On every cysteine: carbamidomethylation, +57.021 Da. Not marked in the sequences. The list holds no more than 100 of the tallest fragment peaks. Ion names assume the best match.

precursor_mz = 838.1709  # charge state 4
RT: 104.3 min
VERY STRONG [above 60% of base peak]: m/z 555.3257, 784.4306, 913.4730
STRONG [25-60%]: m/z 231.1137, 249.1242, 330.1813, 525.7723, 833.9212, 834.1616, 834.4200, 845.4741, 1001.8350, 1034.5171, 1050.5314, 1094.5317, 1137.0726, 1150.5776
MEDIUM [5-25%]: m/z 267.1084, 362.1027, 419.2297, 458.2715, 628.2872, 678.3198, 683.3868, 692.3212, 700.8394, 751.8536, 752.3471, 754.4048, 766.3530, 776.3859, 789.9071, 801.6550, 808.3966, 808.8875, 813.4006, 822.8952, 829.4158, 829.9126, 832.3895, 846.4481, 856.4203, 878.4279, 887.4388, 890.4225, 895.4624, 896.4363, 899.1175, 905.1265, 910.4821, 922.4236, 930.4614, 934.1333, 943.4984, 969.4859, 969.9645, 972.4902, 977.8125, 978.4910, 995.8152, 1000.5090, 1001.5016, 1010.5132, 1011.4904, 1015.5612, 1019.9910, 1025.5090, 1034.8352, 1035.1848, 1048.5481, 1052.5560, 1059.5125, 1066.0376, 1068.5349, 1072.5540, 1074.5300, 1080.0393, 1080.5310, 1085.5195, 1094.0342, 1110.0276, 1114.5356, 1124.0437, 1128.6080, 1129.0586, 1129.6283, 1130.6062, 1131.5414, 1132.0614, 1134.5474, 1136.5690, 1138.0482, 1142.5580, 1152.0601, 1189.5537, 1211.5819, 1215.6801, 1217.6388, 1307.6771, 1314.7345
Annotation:
| m/z | ion |
|---|---|
| 458.2715 | y4 |
| 555.3257 | y5 |
| 683.3868 | y6 |
| 784.4306 | y7 |
| 913.4730 | y8 |
| 1050.5314 | y9 |
| 525.7723 | y9 2+ |
| 1307.6771 | y12 |
| 754.4048 | y14 2+ |
| 789.9071 | y15 2+ |
| 910.4821 | y17 2+ |
| 905.1265 | y24 3+ |
| 934.1333 | y25 3+ |
| 977.8125 | y26 3+ |
| 1001.5016 | y27 3+ |
| 1034.5171 | y28 3+ |
| 249.1242 | b2 |
| 419.2297 | b4 |
| 895.4624 | y8-H2O |
| 896.4363 | y8-NH3 |
| 231.1137 | b2-H2O |
| 330.1813 | b3-H2O |
| 833.9212 | prec-NH3 4+ |
| 1001.8350 | y27 3+ isotope |
Shortlist:
#1 FTVAMSPELIQQFLQATVSGLHETQPPSVR + a calcium ion in place of two protons (+37.947 Da) (site open) | fairly confident, 90%
Source protein: Importin-9 (IPO9, Q96P70)
Protein's organism: Homo sapiens

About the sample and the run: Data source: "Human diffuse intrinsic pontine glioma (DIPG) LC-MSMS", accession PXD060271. The sample under study is from Homo sapiens. Sample details: material: cells; extract: anti-Flag immunoprecipitation. Protease for the digest: trypsin. Setup: Q Exactive HF, HCD.